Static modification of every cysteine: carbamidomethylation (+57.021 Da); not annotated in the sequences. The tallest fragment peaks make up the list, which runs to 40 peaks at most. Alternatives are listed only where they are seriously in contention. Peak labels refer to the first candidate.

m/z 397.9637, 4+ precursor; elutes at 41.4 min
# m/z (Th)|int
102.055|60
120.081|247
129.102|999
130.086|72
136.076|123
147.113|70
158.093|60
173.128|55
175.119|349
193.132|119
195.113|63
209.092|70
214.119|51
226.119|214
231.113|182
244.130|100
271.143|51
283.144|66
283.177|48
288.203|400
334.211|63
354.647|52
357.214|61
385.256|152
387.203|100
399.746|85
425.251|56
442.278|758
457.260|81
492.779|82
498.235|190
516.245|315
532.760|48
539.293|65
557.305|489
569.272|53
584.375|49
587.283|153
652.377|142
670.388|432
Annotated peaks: 175.12 = y1 +R, 288.20 = y2 +L, 385.26 = y3 +P, 193.13 = y3^2+, 442.28 = y4 +G, 557.31 = y5 +D, 670.39 = y6 +L, 399.75 = y7^2+ +K, 457.26 = y8^2+ +D, 492.78 = y9^2+ +A, 158.09 = y1-NH3, 425.25 = y4-NH3, 539.29 = y5-H2O, 652.38 = y6-H2O, 387.20 = b3-H2O, 516.25 = b4-H2O, 587.28 = b5-H2O, 102.06 = a1, 244.13 = internal DK, 357.21 = internal DKL, 120.08 = Imm-F
Leading candidate: EFKEAADKLDGPLR
Posterior probability: 0.99
Modifications: none; Formula: C70H113N19O23; Theoretical neutral mass: 1587.8257 Da; Error: +0.0 ppm; Cleavages seen: 9 of 13; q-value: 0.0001; From protein: magnesium-protoporphyrin IX monomethyl ester (oxidative) cyclase (KIW84_032779, A0A9D4XUV2); Residues: 111-124; Species: Pisum sativum; Precursor neutral mass: 1587.826 Da; Residues whose order the peaks leave open: E1-A5

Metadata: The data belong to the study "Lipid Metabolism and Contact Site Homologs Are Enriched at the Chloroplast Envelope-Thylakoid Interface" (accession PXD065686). Sample from Lathyrus oleraceus. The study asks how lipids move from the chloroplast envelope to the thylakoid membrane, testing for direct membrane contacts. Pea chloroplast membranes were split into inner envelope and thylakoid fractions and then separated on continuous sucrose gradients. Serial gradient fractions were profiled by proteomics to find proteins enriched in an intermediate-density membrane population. Conditions of this sample: material: chloroplast membrane fraction; extract: sucrose gradient membrane fraction, in-gel tryptic digest. Digestion: trypsin. Analysis was carried out on Orbitrap Eclipse.